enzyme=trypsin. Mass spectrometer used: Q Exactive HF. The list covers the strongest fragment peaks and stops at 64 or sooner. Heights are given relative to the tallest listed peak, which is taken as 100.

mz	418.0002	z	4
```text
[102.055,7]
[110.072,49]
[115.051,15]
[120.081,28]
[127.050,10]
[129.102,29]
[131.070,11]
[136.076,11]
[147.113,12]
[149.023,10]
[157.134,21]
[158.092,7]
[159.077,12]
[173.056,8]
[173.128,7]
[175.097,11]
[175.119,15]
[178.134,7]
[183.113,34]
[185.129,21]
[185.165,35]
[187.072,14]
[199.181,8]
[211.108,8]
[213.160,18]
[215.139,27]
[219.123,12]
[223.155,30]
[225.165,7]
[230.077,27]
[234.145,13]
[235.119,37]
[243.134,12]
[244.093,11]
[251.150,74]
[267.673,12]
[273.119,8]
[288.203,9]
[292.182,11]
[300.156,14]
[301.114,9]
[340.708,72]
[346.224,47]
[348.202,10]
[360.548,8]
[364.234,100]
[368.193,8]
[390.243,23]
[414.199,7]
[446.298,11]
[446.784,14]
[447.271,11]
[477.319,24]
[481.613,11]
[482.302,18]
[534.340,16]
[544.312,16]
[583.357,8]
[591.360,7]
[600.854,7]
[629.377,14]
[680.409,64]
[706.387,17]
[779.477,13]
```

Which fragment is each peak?
147.113 is y1 +K | 234.145 is y2 +S | 446.298 is y4 +IV | 583.357 is y5 +H | 292.182 is y5^2+ | 680.409 is y6 +P | 340.708 is y6^2+ | 779.477 is y7 +V | 390.243 is y7^2+ | 446.784 is y8^2+ +L | 482.302 is y9^2+ +A | 251.150 is b2 +HL | 364.234 is b3 +I | 477.319 is b4 +I | 534.340 is b5 +G | 267.673 is b5^2+ | 591.360 is b6 +G | 706.387 is b7 +D | 129.102 is y1-H2O | 215.139 is y4-NH3^2+ | 346.224 is b3-H2O | 223.155 is a2 | 115.051 is int GG | 157.134 is int AL-CO | 159.077 is int DA-CO | 173.056 is int GD | 185.129 is int AL | 185.165 is int LV-CO | 187.072 is int DA | 213.160 is int LV | 230.077 is int GGD | 235.119 is int PH | 244.093 is int GDA | 300.156 is int DAL | 301.114 is int GGDA | 348.202 is int PHI | 447.271 is int LVPH | 110.072 is H immonium

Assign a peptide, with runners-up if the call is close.
HLIIGGDALVPHIVSK
How sure: 0.99
Other contenders: none close

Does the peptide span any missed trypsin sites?
No, none.